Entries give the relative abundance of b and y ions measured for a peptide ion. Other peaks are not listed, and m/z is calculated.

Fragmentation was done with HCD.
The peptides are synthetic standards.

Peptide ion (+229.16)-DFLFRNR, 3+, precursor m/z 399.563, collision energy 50
175.12 [0.260](y1) 289.16 [0.090](y2) 345.20 [1.000](b1) 492.27 [0.120](b2) 605.35 [0.020](b3)

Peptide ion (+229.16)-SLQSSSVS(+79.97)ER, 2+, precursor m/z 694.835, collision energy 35
175.12 [1.000](y1) 304.16 [0.410](y2) 317.20 [0.440](b1) 430.29 [0.320](b2) 471.16 [0.020](y3)
558.34 [0.320](b3) 732.41 [0.200](b5) 819.44 [0.240](b6) 918.51 [0.070](b7)

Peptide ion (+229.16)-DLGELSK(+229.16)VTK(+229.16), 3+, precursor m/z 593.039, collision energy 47
345.20 [1.000](b1) 376.28 [0.400](y1) 458.28 [0.200](b2) 467.33 [0.020](y4^2+) 477.32 [0.410](y2)
510.84 [0.050](y5^2+) 515.30 [0.230](b3) 567.39 [0.040](y6^2+) 576.39 [0.210](y3) 601.36 [0.100](b7^2+)
631.91 [0.010](y7^2+) 644.35 [0.450](b4) 650.90 [0.020](b8^2+) 660.42 [0.060](y8^2+) 701.42 [0.020](b9^2+)
716.96 [0.060](y9^2+) 757.43 [0.180](b5) 844.46 [0.110](b6) 1020.68 [0.020](y5) 1201.72 [0.010](b7)

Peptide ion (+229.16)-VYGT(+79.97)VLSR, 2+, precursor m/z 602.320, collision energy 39
175.12 [1.000](y1) 262.15 [0.180](y2) 329.24 [0.550](b1) 375.24 [0.110](y3) 474.30 [0.240](y4)
492.30 [0.150](b2) 549.32 [0.120](b3)

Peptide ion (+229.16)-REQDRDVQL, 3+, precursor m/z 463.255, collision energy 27
132.10 [0.391](y1) 258.16 [0.174](b2^2+) 359.23 [0.239](y3) 379.70 [0.565](b4^2+) 457.75 [0.130](b5^2+)
515.27 [1.000](b6^2+) 564.80 [0.848](b7^2+) 628.83 [0.348](b8^2+) 630.36 [0.304](y5) 873.44 [0.087](y7)